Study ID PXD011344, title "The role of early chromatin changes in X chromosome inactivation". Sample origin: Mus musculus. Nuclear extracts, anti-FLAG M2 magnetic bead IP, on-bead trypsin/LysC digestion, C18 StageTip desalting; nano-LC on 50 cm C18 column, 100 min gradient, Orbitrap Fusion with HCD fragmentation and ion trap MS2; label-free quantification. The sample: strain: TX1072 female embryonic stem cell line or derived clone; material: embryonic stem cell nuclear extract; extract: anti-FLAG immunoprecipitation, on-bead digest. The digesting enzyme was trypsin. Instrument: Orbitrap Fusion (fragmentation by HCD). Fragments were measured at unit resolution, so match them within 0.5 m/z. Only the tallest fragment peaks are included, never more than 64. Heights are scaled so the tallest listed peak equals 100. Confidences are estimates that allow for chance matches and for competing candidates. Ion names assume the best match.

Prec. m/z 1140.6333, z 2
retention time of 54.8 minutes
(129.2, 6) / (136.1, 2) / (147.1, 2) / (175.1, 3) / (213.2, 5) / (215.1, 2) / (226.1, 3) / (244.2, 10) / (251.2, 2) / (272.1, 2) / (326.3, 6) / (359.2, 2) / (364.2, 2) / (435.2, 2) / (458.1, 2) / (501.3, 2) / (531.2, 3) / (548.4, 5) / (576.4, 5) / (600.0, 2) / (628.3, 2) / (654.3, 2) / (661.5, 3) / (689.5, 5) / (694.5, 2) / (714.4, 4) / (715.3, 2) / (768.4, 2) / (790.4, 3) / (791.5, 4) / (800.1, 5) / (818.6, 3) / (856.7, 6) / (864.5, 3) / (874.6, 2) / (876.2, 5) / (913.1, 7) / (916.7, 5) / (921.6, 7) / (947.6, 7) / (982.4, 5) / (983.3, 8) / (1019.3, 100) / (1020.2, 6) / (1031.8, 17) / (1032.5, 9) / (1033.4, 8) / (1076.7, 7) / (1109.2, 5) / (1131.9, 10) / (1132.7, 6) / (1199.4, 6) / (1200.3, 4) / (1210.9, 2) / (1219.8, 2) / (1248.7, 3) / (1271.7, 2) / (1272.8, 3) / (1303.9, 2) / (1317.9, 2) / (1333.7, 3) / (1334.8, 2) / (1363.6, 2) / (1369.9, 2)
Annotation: 147.1 [y1], 244.2 [y2], 359.2 [y3], 628.3 [y5], 791.5 [y6], 1333.7 [y11], 921.6 [y15++], 213.2 [b2], 326.3 [b3], 576.4 [b5], 689.5 [b6], 818.6 [b7], 947.6 [b8], 1132.7 [b10], 1019.3 [b17++], 129.2 [y1-H2O], 226.1 [y2-H2O], 548.4 [a5], 661.5 [a6], 1219.8 [a11], 1131.9 [precursor-H2O++], 136.1 [Imm-Y], 1334.8 [y11 M+1]
Leading candidate: VLLLHLEEGKDLEYRLDPK - very strong, 99%
PTMs: none; Chemical formula: C104H170N26O31; Precursor error: -0.2 ppm; Cleavages seen: 13 of 18; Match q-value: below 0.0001; Observed mass: 2279.252 Da